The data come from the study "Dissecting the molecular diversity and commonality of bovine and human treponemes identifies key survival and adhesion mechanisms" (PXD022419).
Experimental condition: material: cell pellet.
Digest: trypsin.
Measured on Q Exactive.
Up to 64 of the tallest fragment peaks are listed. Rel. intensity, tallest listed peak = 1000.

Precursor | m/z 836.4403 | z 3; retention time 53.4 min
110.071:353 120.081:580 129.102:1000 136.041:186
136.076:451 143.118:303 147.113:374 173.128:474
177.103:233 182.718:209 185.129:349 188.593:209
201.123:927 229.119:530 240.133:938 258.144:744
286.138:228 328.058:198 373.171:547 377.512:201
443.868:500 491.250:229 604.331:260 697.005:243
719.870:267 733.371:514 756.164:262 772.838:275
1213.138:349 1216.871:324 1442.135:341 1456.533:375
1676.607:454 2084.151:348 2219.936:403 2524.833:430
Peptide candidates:
1. LSGIDIAGNKGYSNTAIVELNTEK (good, 90%)
Mods: none
Elemental formula: C108H179N29O39
Precursor mass error: +3.0 ppm
Intensity explained: 46%
Cleavages seen: 6 of 23
Fragment matches: 129.10 is y1-H2O, 136.08 is Y immonium, 147.11 is y1, 173.13 is a2, 201.12 is b2, 240.13 is b3-H2O, 258.14 is b3, 286.14 is int(GID), 373.17 is int(SGID), 491.25 is y4, 604.33 is y5, 733.37 is y6